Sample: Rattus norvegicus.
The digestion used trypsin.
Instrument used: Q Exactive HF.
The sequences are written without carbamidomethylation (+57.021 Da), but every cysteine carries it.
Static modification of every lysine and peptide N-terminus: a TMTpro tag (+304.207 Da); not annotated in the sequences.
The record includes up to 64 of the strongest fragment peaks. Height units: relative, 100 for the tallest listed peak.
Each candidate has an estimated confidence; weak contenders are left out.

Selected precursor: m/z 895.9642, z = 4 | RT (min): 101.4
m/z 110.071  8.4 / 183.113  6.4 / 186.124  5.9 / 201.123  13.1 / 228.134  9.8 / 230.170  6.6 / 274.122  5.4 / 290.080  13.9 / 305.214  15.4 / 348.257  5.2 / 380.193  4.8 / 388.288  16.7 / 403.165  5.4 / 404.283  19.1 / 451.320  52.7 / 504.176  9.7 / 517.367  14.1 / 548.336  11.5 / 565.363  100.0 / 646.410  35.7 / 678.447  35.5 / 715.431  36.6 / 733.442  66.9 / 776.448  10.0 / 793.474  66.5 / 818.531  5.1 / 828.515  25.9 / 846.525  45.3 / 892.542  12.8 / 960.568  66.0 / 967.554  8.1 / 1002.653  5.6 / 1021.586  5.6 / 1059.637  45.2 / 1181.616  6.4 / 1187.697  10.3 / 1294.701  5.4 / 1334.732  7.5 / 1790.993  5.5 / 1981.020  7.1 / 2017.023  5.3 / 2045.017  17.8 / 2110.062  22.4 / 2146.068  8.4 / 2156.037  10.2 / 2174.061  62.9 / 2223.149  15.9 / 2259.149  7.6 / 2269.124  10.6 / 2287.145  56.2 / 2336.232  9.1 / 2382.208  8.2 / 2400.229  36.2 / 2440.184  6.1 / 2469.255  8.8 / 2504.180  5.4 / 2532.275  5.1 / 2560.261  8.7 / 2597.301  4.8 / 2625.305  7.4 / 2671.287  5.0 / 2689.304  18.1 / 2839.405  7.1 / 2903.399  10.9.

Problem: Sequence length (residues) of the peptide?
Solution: The peptide is 25 residues long.

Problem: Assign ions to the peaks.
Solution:
H immonium	110.071
int(SI-H2O)	183.113
int(SI)	201.123
int(IN)	228.134
int(LC)	274.122
int(CE)	290.080
whole tag	305.214
int(LHE)	380.193
int(LCE)	403.165
b1+	404.283
y1+	451.320
int(CEVD)	504.176
b2+	517.367
y2-NH3+	548.336
y2+	565.363
b3+	646.410
y3+	678.447
b4-H2O+	715.431
b4+	733.442
y4-NH3+	776.448
y4+	793.474
a5+	818.531
b5-H2O+	828.515
b5+	846.525
y5+	892.542
b6+	960.568
y6+	1021.586
b7+	1059.637
y7+	1181.616
b8+	1187.697
y8+	1294.701
b9+	1334.732
b15-CH4SO+	1981.020
a15+	2017.023
b15+	2045.017
b16-CH4SO+	2110.062
a16+	2146.068
b16-H2O+	2156.037
b16+	2174.061
b17-CH4SO+	2223.149
a17+	2259.149
b17-H2O+	2269.124
b17+	2287.145
b18-CH4SO+	2336.232
b18-H2O+	2382.208
b18+	2400.229
y18-H2O+	2504.180
a19+	2532.275
b19+	2560.261
b20-CH4SO+	2625.305
b20-H2O+	2671.287
b20+	2689.304
b22-CH4SO+	2839.405
b22+	2903.399

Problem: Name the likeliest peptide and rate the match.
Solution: VLESINVQM[+15.9949]DEDTLHEILCEVDLNK
Probability: 0.99

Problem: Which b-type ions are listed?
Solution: b1, b2, b3, b4, b5, b6, b7, b8, b9, b15, b16, b17, b18, b19, b20 and b22.